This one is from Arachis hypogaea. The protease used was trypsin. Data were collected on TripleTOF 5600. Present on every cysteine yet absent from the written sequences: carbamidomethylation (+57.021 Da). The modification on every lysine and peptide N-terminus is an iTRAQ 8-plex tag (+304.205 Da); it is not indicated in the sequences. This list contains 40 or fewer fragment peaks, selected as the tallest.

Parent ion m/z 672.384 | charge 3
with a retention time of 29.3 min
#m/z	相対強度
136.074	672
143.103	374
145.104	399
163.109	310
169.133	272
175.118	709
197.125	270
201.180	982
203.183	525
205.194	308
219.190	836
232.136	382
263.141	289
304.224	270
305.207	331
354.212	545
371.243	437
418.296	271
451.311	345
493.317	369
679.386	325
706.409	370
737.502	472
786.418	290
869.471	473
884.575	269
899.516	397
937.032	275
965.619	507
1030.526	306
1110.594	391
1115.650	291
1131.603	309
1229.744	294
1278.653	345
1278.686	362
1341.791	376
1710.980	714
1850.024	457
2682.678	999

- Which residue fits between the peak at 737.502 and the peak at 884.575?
  The separation is 147.073, consistent with phenylalanine (F) at residue mass 147.068.

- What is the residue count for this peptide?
  11 residues long.

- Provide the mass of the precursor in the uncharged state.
  The value is 2014.130 Da, the product of (m/z − 1.00728) and 3.

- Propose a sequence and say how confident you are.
  #1 KFTMLQTWPVR, 99%

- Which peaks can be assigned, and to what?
  175.118 is y1, 354.212 is y3-NH3, 371.243 is y3, 493.317 is b3++, 737.502 is b1, 786.418 is y6, 884.575 is b2, 899.516 is y7, 1030.526 is y8, 1131.603 is y9, 1229.744 is b5, 1278.653 is y10

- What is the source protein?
  V-type proton ATPase catalytic subunit A (Ahy_A04g021649, A0A445DLJ6), residues 288 to 298 (not unique: other genes encoding it, 1).

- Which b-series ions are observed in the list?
  b1, b2, b3 and b5.